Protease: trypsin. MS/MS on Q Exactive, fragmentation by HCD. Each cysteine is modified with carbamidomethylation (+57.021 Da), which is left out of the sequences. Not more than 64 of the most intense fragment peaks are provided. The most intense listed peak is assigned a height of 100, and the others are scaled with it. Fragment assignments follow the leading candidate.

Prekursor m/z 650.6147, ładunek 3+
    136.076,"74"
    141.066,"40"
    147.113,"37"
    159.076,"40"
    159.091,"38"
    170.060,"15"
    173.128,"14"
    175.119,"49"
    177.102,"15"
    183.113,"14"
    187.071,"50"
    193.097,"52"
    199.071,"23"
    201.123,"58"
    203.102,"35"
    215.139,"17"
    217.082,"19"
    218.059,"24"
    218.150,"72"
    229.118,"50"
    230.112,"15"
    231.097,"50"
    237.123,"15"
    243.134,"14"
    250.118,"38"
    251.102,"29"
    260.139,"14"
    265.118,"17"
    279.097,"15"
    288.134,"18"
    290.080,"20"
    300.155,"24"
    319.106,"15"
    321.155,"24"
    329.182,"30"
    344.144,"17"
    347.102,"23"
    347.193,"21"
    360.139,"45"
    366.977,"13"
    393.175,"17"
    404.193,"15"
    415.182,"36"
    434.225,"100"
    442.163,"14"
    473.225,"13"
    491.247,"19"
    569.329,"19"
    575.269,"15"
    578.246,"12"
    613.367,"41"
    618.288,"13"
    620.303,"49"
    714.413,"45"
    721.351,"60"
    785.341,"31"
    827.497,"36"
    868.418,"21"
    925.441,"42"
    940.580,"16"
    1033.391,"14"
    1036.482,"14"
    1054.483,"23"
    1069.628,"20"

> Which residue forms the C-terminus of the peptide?
Residue: lysine (K).

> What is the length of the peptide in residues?
17 residues.

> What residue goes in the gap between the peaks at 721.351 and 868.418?
Peak-to-peak difference 147.067; matches phenylalanine (F), residue mass 147.068.

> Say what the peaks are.
y1 at 147.113 | y2 at 218.150 | y3 at 347.193 | y4 at 434.225 | y5 at 620.303 | y6 at 721.351 | y7 at 868.418 | y8 at 925.441 | y9 at 1054.483 | b2 at 187.071 | b3 at 300.155 | b4 at 415.182 | b5 at 578.246 | y2-NH3 at 201.123 | y3-H2O at 329.182 | y9-H2O at 1036.482 | a2 at 159.076 | int(SE-H2O) at 199.071 | int(SE) at 217.082 | int(GC) at 218.059 | int(DL) at 229.118 | int(YT-CO) at 237.123 | int(DY-CO) at 251.102 | int(TW-CO) at 260.139 | int(YT) at 265.118 | int(DY) at 279.097 | int(TW) at 288.134 | int(CE) at 290.080 | int(TGC) at 319.106 | int(DLD) at 344.144 | int(GCE) at 347.102 | Y immonium at 136.076 | W immonium at 159.091

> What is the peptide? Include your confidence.
* ADLDYTGCEGFTWSEAK (prob. 0.99)
Likely interfering peptide: TEELITPILDR, charge 2, m/z 650.36; its peaks: y1 at 175.119 | b2 at 231.097 | b3 at 360.139 | b4 at 473.225 | y5 at 613.367 | y6 at 714.413 | y7 at 827.497 | y8 at 940.580 | y9 at 1069.628